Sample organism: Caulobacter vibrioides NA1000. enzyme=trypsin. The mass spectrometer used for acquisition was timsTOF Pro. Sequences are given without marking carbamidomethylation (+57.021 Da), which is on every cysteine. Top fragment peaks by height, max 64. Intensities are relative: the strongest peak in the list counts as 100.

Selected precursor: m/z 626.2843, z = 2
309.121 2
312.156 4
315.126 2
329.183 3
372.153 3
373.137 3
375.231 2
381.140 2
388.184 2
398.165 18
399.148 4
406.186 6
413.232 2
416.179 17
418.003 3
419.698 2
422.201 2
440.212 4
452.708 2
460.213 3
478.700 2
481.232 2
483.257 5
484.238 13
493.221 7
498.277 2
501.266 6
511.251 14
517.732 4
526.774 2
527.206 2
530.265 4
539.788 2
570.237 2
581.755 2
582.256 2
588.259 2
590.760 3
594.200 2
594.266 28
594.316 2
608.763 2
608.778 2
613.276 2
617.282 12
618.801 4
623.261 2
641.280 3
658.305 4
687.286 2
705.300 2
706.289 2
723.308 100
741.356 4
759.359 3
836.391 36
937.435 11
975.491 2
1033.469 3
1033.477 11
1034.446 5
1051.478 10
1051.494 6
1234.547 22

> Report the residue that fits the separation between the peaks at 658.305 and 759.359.
The two peaks differ by 101.054; this matches threonine (T), residue mass 101.048.

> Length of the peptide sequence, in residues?
The peptide has 11 residues.

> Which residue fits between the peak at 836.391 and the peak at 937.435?
The separation is 101.044, consistent with threonine (T) at residue mass 101.048.

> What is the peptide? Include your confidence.
AENTIETSCAR, 99%

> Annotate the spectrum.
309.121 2 ?
312.156 4 ?
315.126 2 b3
329.183 3 int. NTI
372.153 3 ?
373.137 3 ?
375.231 2 ?
381.140 2 ?
388.184 2 a4
398.165 18 b4-H2O
399.148 4 b4-NH3
406.186 6 y3
413.232 2 ?
416.179 17 b4
418.003 3 ?
419.698 2 ?
422.201 2 ?
440.212 4 ?
452.708 2 ?
460.213 3 y8-H2O^2
478.700 2 ?
481.232 2 ?
483.257 5 ?
484.238 13 ?
493.221 7 y4
498.277 2 ?
501.266 6 ?
511.251 14 b5-H2O
517.732 4 y9-NH3^2
526.774 2 ?
527.206 2 ?
530.265 4 ?
539.788 2 ?
570.237 2 ?
581.755 2 y10-H2O^2
582.256 2 y10-NH3^2
588.259 2 ?
590.760 3 y10^2
594.200 2 ?
594.266 28 y5
594.316 2 ?
608.763 2 ?
608.778 2 ?
613.276 2 ?
617.282 12 parent-H2O^2
618.801 4 ?
623.261 2 ?
641.280 3 b6-NH3
658.305 4 b6
687.286 2 ?
705.300 2 y6-H2O
706.289 2 y6-NH3
723.308 100 y6
741.356 4 b7-H2O
759.359 3 b7
836.391 36 y7
937.435 11 y8
975.491 2 ?
1033.469 3 ?
1033.477 11 y9-H2O
1034.446 5 y9-NH3
1051.478 10 y9
1051.494 6 ?
1234.547 22 ?

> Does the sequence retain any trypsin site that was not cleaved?
Zero.

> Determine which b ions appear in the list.
b3, b4, b6 and b7.